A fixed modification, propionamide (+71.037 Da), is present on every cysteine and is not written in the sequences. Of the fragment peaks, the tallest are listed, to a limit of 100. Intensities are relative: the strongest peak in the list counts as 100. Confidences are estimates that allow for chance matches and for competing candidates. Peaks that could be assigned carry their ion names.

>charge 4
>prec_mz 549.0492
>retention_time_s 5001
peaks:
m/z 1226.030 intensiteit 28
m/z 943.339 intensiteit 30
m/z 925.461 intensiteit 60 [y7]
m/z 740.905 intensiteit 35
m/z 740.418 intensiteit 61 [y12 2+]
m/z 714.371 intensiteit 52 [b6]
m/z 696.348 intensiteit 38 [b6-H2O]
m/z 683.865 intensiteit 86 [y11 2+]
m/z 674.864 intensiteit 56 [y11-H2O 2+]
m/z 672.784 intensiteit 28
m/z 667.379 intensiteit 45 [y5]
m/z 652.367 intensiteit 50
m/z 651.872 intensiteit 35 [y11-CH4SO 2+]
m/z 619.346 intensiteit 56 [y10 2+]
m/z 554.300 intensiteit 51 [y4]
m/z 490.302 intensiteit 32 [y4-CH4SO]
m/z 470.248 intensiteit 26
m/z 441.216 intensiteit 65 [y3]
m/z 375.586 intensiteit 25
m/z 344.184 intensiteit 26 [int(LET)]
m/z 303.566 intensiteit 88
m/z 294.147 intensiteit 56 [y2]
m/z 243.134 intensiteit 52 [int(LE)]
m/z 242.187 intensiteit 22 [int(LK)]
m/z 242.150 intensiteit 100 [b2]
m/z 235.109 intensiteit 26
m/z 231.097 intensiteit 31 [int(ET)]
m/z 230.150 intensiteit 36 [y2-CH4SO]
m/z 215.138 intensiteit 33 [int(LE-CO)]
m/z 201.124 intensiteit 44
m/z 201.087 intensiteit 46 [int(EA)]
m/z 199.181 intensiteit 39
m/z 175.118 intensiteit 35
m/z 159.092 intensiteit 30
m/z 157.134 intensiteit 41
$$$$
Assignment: LQLETEIEALKEELLFM(ox)K
ID confidence: 0.99
Modifications: oxidation on M17
Formula: C99H165N21O32S
Theoretical neutral mass: 2192.1650 Da
Matched intensity: 66%
Bonds covered: 9 of 17
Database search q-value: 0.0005
Measured neutral mass: 2192.168 Da
Residues the ladder does not order: L1-Q2, L3-E6, A9-K11, M17-K18

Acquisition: This one is from Bos taurus. Sample details: strain: German Holstein; material: kidney cortex and medulla; medium: total mixed ration, 15% crude protein. Digestion protease: trypsin. Instrument used: Q Exactive HF.